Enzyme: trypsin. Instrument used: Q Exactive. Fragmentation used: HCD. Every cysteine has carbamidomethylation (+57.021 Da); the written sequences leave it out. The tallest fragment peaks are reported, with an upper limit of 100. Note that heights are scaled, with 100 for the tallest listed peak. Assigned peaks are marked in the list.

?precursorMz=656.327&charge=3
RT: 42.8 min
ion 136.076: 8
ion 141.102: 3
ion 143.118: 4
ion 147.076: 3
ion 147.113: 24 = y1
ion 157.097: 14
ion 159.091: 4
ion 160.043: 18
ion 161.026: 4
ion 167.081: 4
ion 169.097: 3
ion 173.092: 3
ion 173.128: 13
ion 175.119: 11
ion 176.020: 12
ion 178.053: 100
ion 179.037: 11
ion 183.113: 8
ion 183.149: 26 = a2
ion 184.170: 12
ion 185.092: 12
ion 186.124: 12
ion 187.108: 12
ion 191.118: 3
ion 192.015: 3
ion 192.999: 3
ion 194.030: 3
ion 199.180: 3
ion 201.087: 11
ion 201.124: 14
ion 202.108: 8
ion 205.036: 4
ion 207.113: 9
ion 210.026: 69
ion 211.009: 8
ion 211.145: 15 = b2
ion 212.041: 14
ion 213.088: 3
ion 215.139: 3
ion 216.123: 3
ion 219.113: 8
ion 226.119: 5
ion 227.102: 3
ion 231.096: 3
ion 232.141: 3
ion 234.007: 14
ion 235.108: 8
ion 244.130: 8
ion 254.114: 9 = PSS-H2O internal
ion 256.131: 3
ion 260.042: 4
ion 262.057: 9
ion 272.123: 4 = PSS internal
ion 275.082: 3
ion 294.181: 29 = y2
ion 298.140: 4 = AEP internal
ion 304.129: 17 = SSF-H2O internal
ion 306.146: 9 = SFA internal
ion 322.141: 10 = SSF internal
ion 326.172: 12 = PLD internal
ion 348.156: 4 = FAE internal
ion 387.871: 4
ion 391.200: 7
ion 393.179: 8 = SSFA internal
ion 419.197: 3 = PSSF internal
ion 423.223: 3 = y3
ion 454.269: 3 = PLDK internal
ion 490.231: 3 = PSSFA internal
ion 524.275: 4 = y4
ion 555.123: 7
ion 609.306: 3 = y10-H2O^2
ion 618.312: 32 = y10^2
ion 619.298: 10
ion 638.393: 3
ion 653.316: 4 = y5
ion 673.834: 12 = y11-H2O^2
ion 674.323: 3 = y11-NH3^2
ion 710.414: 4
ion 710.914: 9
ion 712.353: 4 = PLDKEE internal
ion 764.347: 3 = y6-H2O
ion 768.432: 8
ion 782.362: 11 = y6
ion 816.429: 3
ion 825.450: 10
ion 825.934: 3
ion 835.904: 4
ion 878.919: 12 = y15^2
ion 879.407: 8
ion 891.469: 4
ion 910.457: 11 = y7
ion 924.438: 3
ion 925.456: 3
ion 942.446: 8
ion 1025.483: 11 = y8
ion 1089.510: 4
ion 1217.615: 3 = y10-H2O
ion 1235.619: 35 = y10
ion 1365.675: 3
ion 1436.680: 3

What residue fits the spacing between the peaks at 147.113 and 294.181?
For a gap of 147.068, the match is phenylalanine (F), with residue mass 147.068.

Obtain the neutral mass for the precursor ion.
The value is 1965.959 Da, the product of (m/z − 1.00728) and 3.

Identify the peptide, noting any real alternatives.
LPSSFAEPLDKEETEFK
Confidence in the match: firm, 99%
Other candidates: none close

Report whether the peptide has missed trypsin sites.
1 altogether: after K11.

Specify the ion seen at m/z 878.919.
At m/z 878.919 the ion is y15^2, which denotes the last 15 residues (SSFAEPLDKEETEFK), charge 2+.

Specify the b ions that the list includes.
b2.

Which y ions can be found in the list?
y1, y2, y3, y4, y5, y6, y7, y8, y10 and y15.